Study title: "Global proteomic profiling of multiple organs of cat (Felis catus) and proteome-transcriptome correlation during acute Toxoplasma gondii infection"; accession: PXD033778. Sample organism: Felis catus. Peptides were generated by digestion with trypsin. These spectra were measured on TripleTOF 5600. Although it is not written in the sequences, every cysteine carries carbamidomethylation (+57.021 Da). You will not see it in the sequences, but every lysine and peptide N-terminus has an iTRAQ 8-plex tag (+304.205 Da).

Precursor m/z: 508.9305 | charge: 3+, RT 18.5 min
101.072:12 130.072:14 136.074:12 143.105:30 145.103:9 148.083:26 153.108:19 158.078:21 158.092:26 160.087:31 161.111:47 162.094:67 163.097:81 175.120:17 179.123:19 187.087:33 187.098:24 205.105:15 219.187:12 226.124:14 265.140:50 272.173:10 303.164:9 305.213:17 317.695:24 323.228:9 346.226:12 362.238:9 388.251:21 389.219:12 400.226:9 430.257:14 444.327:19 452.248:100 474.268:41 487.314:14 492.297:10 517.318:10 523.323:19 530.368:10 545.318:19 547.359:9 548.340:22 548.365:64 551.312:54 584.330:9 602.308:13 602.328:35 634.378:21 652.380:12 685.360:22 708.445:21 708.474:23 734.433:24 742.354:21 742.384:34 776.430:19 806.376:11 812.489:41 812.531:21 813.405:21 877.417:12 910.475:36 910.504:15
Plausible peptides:
* M[Oxidation]VPAGM[Oxidation]GAGLER, probability 99%
Mods: oxidation on M1 and oxidation on M6; Calculated monoisotopic mass: 1523.7743 Da; Cleavages seen: 8 of 11; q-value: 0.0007; From protein: RRM domain-containing protein (HNRNPM, A0ABI7ZIK1); Protein's organism: Felis catus; Measured neutral mass: 1523.770 Da
Peak assignments: 158.092 -> y1-NH3, 175.120 -> y1, 305.213 -> intact tag, 400.226 -> y3-NH3, 452.248 -> b1, 474.268 -> y4, 523.323 -> a2, 551.312 -> b2, 602.328 -> y6, 685.360 -> y7-CH4SO, 742.384 -> y8-CH4SO, 776.430 -> b5, 806.376 -> y8, 877.417 -> y9, 910.475 -> y10-CH4SO